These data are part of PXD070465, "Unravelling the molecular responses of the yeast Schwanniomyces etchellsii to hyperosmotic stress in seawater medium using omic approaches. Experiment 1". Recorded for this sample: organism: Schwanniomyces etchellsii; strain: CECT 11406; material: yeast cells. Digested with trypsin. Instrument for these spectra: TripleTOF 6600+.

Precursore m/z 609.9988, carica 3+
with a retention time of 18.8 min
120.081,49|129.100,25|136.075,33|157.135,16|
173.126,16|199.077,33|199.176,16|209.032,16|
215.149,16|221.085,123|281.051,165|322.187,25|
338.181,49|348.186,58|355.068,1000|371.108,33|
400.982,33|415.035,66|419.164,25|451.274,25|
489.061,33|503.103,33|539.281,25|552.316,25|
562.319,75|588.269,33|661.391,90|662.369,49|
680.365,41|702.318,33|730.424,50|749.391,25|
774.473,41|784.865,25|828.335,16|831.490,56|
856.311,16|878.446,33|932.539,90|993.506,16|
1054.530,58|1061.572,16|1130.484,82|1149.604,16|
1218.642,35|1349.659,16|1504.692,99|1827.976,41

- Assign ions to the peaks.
  348.186: y4
562.319: y6
661.391: y7
774.473: y8
831.490: y9
932.539: y10
1061.572: y11
338.181: b3
451.274: b4
552.316: b5
680.365: b6
1054.530: b10
322.187: y7-H2O(2+)
662.369: b6-H2O
749.391: b7-H2O
878.446: b8-H2O
1149.604: b11-H2O
1827.976: prec

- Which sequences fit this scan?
  SHLITQSETGLVTISGGK
Confidence: 99%

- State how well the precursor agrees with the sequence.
  Taking 609.9985 as the calculated m/z, the error equals +0.4 ppm.